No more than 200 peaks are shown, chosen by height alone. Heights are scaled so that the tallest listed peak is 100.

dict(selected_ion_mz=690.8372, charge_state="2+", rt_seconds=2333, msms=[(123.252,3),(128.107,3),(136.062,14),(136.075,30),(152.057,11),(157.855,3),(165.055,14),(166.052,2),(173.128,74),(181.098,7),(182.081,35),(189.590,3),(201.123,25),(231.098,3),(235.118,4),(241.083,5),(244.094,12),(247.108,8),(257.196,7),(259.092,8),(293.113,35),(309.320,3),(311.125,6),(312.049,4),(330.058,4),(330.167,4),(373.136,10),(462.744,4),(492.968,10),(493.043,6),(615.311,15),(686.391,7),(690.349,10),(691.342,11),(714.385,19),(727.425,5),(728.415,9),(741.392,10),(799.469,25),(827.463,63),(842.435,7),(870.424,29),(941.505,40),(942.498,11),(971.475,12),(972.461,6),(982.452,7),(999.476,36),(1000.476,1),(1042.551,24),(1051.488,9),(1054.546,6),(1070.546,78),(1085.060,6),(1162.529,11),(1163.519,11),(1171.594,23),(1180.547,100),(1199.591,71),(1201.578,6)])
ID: TVEERVINEEY
Conf.: confident, 99%
Precursor mass error: +2.2 ppm
Matched intensity: 71%
Backbone bonds with an ion: 8 of 10
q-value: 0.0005
Measured neutral mass: 1379.660 Da
Labelled peaks:
mz,ion
1180.547,y(9)
1070.546,b(9)
173.128,a(2)
1199.591,b(10)
827.463,b(7)
941.505,b(8)
293.113,y(2)-H2O
182.081,y(1)
136.075,imm(Y)
799.469,a(7)
201.123,b(2)
1042.551,a(9)
1171.594,a(10)
714.385,b(6)
615.311,b(5)
244.094,int. NE
1163.519,y(9)-NH3
1162.529,y(9)-H2O
373.136,int. NEE
259.092,int. EE
311.125,y(2)
241.083,int. EE-H2O
462.744,b(8)-NH3++
330.167,b(3)
231.098,int. EE-CO

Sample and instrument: Organism(s): Homo sapiens. Experimental condition: strain: C1R.B*35:01; material: B-lymphoblastoid cells; genotype: transfected with HLA-B*35:01; treatment: uninfected; extract: HLA class I peptides immunopurified with W6/32 antibody; fraction: pool 4. Prep note: protease digestion skipped. Data acquired on Q Exactive.